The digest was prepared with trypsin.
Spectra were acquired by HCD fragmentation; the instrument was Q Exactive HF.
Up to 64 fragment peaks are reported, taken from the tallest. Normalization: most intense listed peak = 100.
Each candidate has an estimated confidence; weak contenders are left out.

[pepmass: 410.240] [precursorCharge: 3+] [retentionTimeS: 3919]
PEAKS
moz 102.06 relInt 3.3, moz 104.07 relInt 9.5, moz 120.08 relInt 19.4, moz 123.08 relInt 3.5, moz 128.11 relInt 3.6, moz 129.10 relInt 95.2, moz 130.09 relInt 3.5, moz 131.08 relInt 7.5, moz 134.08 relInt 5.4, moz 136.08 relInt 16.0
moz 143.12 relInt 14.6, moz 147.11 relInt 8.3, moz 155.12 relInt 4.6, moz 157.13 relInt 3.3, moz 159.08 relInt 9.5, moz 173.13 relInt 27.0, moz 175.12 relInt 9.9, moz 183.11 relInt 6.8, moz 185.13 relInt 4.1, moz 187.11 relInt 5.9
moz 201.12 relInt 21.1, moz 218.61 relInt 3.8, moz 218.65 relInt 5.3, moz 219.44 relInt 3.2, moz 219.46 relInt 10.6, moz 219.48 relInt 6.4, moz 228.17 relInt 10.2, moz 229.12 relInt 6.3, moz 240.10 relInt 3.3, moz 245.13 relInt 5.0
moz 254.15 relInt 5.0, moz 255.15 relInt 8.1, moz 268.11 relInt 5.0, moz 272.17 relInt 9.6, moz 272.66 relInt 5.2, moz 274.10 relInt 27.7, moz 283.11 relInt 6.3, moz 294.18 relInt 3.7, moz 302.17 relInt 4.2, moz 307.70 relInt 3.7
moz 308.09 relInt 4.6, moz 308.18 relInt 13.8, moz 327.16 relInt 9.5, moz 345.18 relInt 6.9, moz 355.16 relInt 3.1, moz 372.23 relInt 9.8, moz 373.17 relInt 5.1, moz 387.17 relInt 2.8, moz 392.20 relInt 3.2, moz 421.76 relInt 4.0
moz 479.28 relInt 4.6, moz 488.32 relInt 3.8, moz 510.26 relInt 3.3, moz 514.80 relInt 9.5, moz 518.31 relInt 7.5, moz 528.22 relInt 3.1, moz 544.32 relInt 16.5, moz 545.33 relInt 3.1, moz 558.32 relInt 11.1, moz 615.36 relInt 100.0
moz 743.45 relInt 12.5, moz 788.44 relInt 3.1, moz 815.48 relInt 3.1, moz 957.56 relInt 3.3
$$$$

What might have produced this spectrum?
LSADVKPFVPR (0.99)

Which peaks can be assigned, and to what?
y1 175.12, y2 272.17, y4 518.31, y5 615.36, y5^2 308.18, y6 743.45, y6^2 372.23, y7^2 421.76, y9^2 514.80, y10^2 558.32, b2 201.12, b9^2 479.28, y2-NH3 255.15, b2-H2O 183.11, b3-H2O 254.15, a2 173.13, int. SA-CO 131.08, int. SA 159.08, int. VK 228.17, int. PF 245.13, int. SAD 274.10, int. SADV 373.17, imm(F) 120.08

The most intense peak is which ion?
m/z 615.36 represents y5, namely the last 5 residues (PFVPR), charge 1+.